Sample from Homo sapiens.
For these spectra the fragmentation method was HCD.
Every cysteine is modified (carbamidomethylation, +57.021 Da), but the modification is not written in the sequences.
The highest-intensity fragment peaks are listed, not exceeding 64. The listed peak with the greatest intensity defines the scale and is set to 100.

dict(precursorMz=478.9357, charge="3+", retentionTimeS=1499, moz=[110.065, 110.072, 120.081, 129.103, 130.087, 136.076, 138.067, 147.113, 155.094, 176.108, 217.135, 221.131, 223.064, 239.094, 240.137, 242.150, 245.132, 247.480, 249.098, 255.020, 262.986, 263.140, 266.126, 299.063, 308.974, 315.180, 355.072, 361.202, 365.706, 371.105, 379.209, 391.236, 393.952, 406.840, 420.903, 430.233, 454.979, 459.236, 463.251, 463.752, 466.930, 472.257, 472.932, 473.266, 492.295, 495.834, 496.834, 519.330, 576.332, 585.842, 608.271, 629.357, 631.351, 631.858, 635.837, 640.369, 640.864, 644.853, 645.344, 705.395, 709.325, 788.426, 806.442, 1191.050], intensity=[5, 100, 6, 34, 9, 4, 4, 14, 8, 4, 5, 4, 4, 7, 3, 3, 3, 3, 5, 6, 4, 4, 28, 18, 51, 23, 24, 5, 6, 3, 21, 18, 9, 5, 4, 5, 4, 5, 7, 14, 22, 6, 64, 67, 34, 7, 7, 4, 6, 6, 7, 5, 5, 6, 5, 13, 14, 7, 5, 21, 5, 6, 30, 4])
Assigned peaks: {"imm(H)": 110.072, "precursor-NH3^3": 473.266, "precursor-H2O^3": 472.932, "b4": 492.295, "y1-H2O": 129.103, "y7": 806.442, "b2": 266.126, "b5^2": 315.180, "y6": 705.395, "b3": 379.209, "y3": 391.236, "y11-NH3^2": 640.864, "y1": 147.113, "y11-H2O^2": 640.369, "y1-NH3": 130.087, "y8-H2O^2": 463.251, "b11^2": 644.853, "y8^2": 472.257, "imm(F)": 120.081, "y7-H2O": 788.426, "y10-H2O^2": 576.332, "b6^2": 365.706, "b2-NH3": 249.098, "b5": 629.357, "b3-H2O": 361.202, "int. PF-CO": 217.135, "b11-H2O^2": 635.837, "y5-NH3": 631.351, "y4": 519.330, "int. QI": 242.150, "int. PF": 245.132}
Peptide call: HQIIHTGEKPFK 98%
Modifications: none; Elemental formula: C66H103N19O17; Share of listed intensity explained: 68%; Backbone bonds with an ion: 8 of 11; Measured neutral mass: 1433.785 Da; Order not shown by the fragments: H1-Q2, G7-E8, P10-F11